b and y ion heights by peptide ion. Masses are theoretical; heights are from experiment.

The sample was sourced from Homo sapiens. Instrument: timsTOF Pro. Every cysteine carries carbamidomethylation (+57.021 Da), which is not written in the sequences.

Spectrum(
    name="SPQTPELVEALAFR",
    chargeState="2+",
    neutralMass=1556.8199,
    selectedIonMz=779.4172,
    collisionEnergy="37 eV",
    m_z=[313.151,393.224,414.198,506.309,511.251,577.346,706.388,753.378,805.457,918.541,981.489,1047.583,1144.636,1165.610,1236.647,1245.684,1373.742],
    y=[547,325,999,223,261,185,458,134,420,891,64,242,993,401,172,242,146],
    label=["b3","y3","b4","y4","b5","y5","y6","b7","y7","y8","b9","y9","y10","b11","b12","y11","y12"]
)

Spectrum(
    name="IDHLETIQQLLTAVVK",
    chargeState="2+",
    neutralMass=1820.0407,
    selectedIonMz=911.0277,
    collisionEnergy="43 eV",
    m_z=[246.181,345.250,366.177,416.287,479.261,517.334,608.304,630.419,709.352,743.503,822.436,871.561,950.494,999.620,1078.553,1112.704,1191.637,1213.751,1342.794,1405.769,1455.878],
    y=[300,289,999,546,279,486,857,857,475,355,300,284,126,470,273,317,295,240,284,55,60],
    label=["y2","y3","b3","y4","b4","y5","b5","y6","b6","y7","b7","y8","b8","y9","b9","y10","b10","y11","y12","b12","y13"]
)

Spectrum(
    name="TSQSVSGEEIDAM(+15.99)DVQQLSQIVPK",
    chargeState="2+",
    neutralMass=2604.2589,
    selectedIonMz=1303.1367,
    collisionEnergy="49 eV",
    m_z=[671.409,776.342,912.551,1018.469,1204.533],
    y=[999,567,567,298,149],
    label=["y6","b8","y8","b10","b12"]
)

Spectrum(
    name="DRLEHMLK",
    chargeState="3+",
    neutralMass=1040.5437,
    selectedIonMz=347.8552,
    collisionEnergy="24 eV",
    m_z=[260.197,272.135,326.164,385.219,391.237,391.684,514.262,528.296,651.321,770.423,782.361],
    y=[364,394,518,312,415,266,999,318,671,205,261],
    label=["y2","b2","b5 2+","b3","y3","b6 2+","b4","y4","b5","y6","b6"]
)

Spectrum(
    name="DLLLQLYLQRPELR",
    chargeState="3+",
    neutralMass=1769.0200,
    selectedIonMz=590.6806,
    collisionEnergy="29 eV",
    m_z=[229.118,288.203,342.202,455.286,514.298,537.806,583.345,594.348,658.378,714.920,771.462,859.492,1187.690],
    y=[248,121,223,86,207,270,118,531,999,846,286,73,83],
    label=["b2","y2","b3","b4","y4","y8 2+","b5","y9 2+","y10 2+","y11 2+","y12 2+","b7","y9"]
)

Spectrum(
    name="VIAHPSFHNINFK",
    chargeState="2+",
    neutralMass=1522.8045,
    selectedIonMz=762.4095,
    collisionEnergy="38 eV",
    m_z=[284.197,294.181,408.224,421.256,518.309,521.308,635.351,772.410,889.468,1003.511,1006.510,1103.563,1116.595,1230.638,1240.622,1311.659],
    y=[197,356,719,999,522,159,305,76,331,350,178,993,178,127,64,305],
    label=["b3","y2","y3","b4","b5","y4","y5","y6","b8","b9","y8","y9","b10","b11","y10","y11"]
)

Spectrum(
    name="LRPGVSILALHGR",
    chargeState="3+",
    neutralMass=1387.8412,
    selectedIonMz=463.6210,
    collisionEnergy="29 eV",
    m_z=[232.140,262.171,277.164,369.199,424.267,433.764,482.283,483.298,523.335,553.320,560.335,610.367,638.386,666.405,723.451,779.489,836.535,866.521,907.572,1020.656],
    y=[65,180,174,806,117,30,746,57,362,999,95,498,27,248,286,122,144,68,117,114],
    label=["y2","b5 2+","y5 2+","y3","b4","y8 2+","y4","y9 2+","b5","y5","y11 2+","b6","y12 2+","y6","b7","y7","b8","y8","b9","b10"]
)

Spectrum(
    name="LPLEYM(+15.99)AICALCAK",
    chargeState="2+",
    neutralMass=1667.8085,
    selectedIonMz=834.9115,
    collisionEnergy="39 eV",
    m_z=[211.144,324.228,378.181,453.271,491.265,562.302,616.334,722.332,763.370,834.407,835.416,906.454,947.491,1053.489,1178.558,1216.552,1291.642,1345.595,1451.673,1458.679],
    y=[152,177,180,731,355,156,171,265,180,377,999,81,149,255,137,199,149,68,65,190],
    label=["b2","b3","y3","b4","y4","y5","b5","y6","b6","b7","y7","y8","b8","y9","b10","y10","b11","y11","b12","y12"]
)

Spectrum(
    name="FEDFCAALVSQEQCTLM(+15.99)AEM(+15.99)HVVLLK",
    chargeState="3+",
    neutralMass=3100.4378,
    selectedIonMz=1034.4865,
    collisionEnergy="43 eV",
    m_z=[260.197,277.118,373.281,392.145,472.349,539.214,658.359,699.244,708.477,708.883,770.281,841.319,852.928,855.512,954.403,981.478,984.555,1024.994,1053.471,1055.592,1074.529,1131.071,1166.589,1202.108,1202.627,1282.123,1315.711,1397.604,1413.171,1416.759],
    y=[407,442,442,999,460,477,486,583,619,752,999,389,645,310,433,628,318,804,486,424,486,407,539,858,760,486,88,610,265,230],
    label=["y2","b2","y3","b3","y4","b4","y11 2+","b5","y6","y12 2+","b6","b7","y14 2+","y7","b8","y16 2+","y8","y17 2+","b9","y9","y18 2+","y19 2+","y20 2+","y21 2+","y10","y22 2+","y11","b12","y24 2+","y12"]
)

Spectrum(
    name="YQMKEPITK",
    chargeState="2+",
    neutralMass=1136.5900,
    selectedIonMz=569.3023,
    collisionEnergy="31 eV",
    m_z=[248.160,292.129,361.245,423.170,458.297,551.265,587.340,680.307,715.435,777.360,846.475,890.444,974.534,991.492],
    y=[205,917,395,235,999,201,209,332,362,209,827,41,160,220],
    label=["y2","b2","y3","b3","y4","b4","y5","b5","y6","b6","y7","b7","y8","b8"]
)

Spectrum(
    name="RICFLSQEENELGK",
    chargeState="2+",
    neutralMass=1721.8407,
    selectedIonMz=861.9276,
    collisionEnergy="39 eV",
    m_z=[270.192,317.218,430.223,446.261,560.304,577.292,689.346,690.376,777.408,905.466,1034.509,1163.551,1406.637,1519.721],
    y=[553,453,305,999,290,319,864,305,71,85,234,227,290,177],
    label=["b2","y3","b3","y4","y5","b4","y6","b5","b6","b7","b8","b9","b11","b12"]
)